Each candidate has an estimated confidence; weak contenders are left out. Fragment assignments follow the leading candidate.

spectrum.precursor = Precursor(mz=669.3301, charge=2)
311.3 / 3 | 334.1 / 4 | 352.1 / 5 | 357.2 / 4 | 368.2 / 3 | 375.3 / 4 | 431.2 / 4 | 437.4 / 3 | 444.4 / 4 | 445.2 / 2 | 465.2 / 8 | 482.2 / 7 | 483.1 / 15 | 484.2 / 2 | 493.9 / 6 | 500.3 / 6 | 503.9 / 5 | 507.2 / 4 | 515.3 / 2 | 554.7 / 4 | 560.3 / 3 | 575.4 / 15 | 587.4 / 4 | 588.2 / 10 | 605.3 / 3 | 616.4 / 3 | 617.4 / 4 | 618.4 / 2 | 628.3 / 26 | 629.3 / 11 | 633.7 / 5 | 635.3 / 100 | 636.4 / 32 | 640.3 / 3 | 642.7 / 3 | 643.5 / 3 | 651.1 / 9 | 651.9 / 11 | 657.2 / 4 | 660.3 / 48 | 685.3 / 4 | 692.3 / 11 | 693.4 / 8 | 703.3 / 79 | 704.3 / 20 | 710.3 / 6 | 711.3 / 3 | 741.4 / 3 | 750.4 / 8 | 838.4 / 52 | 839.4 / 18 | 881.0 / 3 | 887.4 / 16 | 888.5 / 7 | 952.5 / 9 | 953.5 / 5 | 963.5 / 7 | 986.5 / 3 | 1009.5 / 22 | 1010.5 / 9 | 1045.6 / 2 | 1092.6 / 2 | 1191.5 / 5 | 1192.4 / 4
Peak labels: b3-H2O 334.1, b3 352.1, a5 560.3, y9^2 575.4, b5 588.2, y5 635.3, y5 13C 636.4, parent-H2O^2 660.3, b6-H2O 685.3, b6 703.3, b6 13C 704.3, y6 750.4, y7 887.4, y7 13C 888.5, y8 986.5, b10 1191.5, b10 13C 1192.4
Top hit: STYVHDPPFFK
Confidence: 0.99
Not ruled out: none in contention
Modified residues: none; Elemental formula: C65H88N14O17; Precursor mass error: +0.3 ppm; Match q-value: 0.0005; Neutral mass: 1336.646 Da; Order not fixed by the main ion series: S1-T2, P7-F10

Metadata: The sample comes from Ceratopteris richardii. Sample conditions: run type: fraction series; material: frond extract; extract: native extract, size exclusion chromatography. Digestion: trypsin. The experiment used Orbitrap Fusion as its mass spectrometer. Expect fragment mass errors of up to 0.5 m/z.